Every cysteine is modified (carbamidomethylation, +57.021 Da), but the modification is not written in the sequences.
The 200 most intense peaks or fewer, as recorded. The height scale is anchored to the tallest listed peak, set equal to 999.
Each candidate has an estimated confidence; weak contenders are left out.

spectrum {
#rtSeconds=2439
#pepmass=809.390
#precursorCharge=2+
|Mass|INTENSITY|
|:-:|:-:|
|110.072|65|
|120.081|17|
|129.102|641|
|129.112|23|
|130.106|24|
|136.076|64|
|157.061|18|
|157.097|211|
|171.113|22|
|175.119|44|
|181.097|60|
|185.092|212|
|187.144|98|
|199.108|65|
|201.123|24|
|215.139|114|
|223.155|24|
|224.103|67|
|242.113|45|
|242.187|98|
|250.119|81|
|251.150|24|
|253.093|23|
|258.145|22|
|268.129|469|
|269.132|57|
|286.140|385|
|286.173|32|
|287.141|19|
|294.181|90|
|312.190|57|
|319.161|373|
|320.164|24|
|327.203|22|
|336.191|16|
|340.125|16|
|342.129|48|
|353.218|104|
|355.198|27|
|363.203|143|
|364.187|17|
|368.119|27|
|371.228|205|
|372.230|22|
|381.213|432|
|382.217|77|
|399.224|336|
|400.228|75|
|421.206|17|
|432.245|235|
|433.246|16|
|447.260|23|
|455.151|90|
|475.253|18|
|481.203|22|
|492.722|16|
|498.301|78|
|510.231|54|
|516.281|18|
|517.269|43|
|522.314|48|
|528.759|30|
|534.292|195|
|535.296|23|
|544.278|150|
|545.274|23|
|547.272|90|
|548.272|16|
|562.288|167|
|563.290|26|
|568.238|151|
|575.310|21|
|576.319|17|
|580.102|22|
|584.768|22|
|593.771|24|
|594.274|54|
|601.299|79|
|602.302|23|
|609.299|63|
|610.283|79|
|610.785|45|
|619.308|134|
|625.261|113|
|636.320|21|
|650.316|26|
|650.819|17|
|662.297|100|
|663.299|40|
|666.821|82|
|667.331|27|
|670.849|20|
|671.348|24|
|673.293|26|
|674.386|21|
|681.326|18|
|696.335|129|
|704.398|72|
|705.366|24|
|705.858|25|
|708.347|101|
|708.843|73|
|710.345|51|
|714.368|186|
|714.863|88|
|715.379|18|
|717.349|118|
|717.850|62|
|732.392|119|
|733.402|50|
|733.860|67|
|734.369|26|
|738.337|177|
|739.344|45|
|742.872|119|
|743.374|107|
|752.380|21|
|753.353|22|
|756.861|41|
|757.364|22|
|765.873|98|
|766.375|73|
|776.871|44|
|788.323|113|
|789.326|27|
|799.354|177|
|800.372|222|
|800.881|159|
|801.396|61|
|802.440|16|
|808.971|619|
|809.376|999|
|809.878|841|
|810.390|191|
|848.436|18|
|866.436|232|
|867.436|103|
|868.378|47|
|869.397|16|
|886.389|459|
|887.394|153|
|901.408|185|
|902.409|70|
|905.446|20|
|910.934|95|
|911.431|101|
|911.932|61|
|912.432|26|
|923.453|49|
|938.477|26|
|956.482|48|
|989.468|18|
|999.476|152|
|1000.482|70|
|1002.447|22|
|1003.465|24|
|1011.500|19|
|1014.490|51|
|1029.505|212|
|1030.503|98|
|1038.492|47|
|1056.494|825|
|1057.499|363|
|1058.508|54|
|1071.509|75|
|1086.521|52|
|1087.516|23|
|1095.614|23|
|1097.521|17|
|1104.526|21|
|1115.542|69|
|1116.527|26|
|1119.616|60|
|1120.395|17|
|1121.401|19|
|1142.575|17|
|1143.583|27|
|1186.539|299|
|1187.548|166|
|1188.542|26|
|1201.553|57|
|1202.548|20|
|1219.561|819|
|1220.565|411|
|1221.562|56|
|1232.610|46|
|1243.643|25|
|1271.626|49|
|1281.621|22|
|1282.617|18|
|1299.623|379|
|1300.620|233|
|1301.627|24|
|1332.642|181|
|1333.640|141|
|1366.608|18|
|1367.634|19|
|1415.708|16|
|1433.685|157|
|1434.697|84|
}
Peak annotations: y(3) = 319.161; y(4) = 432.245; y(5) = 547.272; y(6) = 662.297; y(7) = 799.354; y(8) = 886.389; y(9) = 999.476; y(10) = 1056.494; y(11) = 1219.561; y(11)²⁺ = 610.283; y(12) = 1332.642; y(12)²⁺ = 666.821; y(13) = 1433.685; y(13)²⁺ = 717.349; y(14)²⁺ = 765.873; b(2) = 185.092; b(3) = 286.140; b(4) = 399.224; b(5) = 562.288; b(6) = 619.308; b(7) = 732.392; b(9) = 956.482; b(10) = 1071.509; b(11) = 1186.539; b(11)²⁺ = 593.771; b(12) = 1299.623; b(12)²⁺ = 650.316; b(13)²⁺ = 714.368; b(14)²⁺ = 742.872; y(8)-H2O = 868.378; y(10)-H2O = 1038.492; y(11)-H2O = 1201.553; y(13)-H2O²⁺ = 708.347; b(3)-H2O = 268.129; b(4)-H2O = 381.213; b(5)-H2O = 544.278; b(6)-H2O = 601.299; b(9)-H2O = 938.477; b(11)-H2O²⁺ = 584.768; b(12)-H2O = 1281.621; b(14)-H2O²⁺ = 733.860; a(2) = 157.097; a(3) = 258.145; a(4) = 371.228; a(5) = 534.292; a(7) = 704.398; a(12) = 1271.626; int. GI = 171.113; int. PT-H2O = 181.097; int. TL-CO = 187.144; int. PT = 199.108; int. IS = 201.123; int. TL = 215.139; int. LK = 242.187; int. HD = 253.093; int. PTL-H2O = 294.181; int. PTL = 312.190; int. SHD = 340.125; int. HDD = 368.119; int. YGIS = 421.206; int. LYGI = 447.260; int. SHDD = 455.151; int. PTLY = 475.253; int. HDDL = 481.203; immonium H = 110.072; immonium Y = 136.076; b(3)-H2O+i = 269.132; b(3)+i = 287.141; y(3)+i = 320.164; a(4)+i = 372.230; b(4)-H2O+i = 382.217; b(4)+i = 400.228; y(4)+i = 433.246; a(5)+i = 535.296; y(5)+i = 548.272; b(5)+i = 563.290; b(6)-H2O+i = 602.302; y(11)²⁺+i = 610.785; b(12)²⁺+i = 650.819; y(6)+i = 663.299; y(13)-H2O²⁺+i = 708.843; b(13)²⁺+i = 714.863; y(13)²⁺+i = 717.850; b(14)²⁺+i = 743.374; y(14)²⁺+i = 766.375; y(8)+i = 887.394; y(9)+i = 1000.482; y(10)+i = 1057.499; y(10)+2i = 1058.508; b(11)+i = 1187.548; b(11)+2i = 1188.542; y(11)-H2O+i = 1202.548; y(11)+i = 1220.565; y(11)+2i = 1221.562; b(12)-H2O+i = 1282.617; b(12)+i = 1300.620; b(12)+2i = 1301.627; y(12)+i = 1333.640; y(13)+i = 1434.697
Hits:
#1 SPTLYGISHDDLKGD [0.99]
Calculated monoisotopic mass: 1616.7682 Da
Share of listed intensity explained: 60%
Taxon: Homo sapiens
Observed mass: 1616.765 Da

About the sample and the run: The sample comes from Homo sapiens. Fragmented by HCD.